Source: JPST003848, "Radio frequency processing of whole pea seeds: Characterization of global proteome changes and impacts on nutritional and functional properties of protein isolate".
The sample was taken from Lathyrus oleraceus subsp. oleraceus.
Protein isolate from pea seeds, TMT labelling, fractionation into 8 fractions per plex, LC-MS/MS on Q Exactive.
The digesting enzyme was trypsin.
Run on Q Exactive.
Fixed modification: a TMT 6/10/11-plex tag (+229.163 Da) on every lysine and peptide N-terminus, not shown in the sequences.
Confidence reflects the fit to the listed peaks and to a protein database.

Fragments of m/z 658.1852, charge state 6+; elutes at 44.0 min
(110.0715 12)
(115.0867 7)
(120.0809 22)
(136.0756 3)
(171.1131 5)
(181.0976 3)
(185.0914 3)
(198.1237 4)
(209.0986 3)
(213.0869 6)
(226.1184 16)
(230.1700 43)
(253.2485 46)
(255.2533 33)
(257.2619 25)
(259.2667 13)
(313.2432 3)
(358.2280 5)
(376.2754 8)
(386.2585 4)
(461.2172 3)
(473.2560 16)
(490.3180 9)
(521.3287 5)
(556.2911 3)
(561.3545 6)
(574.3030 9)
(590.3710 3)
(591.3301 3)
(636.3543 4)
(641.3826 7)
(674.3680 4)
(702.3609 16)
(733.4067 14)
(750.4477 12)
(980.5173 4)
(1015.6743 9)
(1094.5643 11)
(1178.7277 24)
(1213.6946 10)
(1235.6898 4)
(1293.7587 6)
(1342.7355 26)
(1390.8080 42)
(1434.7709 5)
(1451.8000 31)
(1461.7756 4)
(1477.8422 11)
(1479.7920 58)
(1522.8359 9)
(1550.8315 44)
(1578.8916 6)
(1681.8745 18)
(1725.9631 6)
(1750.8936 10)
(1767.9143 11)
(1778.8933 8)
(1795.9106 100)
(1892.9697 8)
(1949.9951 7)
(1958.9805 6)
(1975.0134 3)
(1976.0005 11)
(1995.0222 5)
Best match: QDTQPGKEHAMNPTPQFTSPDYKPANK (confident)
Precursor mass error: -0.9 ppm
Intensity explained: 75%
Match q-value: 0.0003
Protein: NADPH-dependent aldehyde reductase 1 (KIW84_030484, A0A9D4XPH4)
Residues: 13-39
Species: Pisum sativum
Measured neutral mass: 3943.068 Da
Order not fixed by the main ion series: P5-K7, T14-Q16, K23-P24
Assignments: 110.0715 (Imm-H) | 120.0809 (Imm-F) | 136.0756 (Imm-Y) | 185.0914 (int(SP)) | 198.1237 (int(QP-CO)) | 213.0869 (int(PD)) | 226.1184 (int(QP)) | 230.1700 (tag ion) | 358.2280 (b1) | 376.2754 (y1) | 473.2560 (b2) | 490.3180 (y2) | 521.3287 (int(YK)) | 556.2911 (b3-H2O) | 561.3545 (y3) | 574.3030 (b3) | 636.3543 (int(DYK)) | 641.3826 (y4-NH3) | 674.3680 (a4) | 702.3609 (b4) | 733.4067 (int(PDYK)) | 1015.6743 (y5) | 1178.7277 (y6) | 1213.6946 (b7) | 1293.7587 (y7) | 1342.7355 (b8) | 1390.8080 (y8) | 1451.8000 (a9) | 1461.7756 (b9-H2O) | 1477.8422 (y9) | 1479.7920 (b9) | 1522.8359 (a10) | 1550.8315 (b10) | 1578.8916 (y10) | 1681.8745 (b11) | 1725.9631 (y11) | 1767.9143 (a12) | 1778.8933 (b12-NH3) | 1795.9106 (b12) | 1892.9697 (b13) | 1976.0005 (b14-H2O)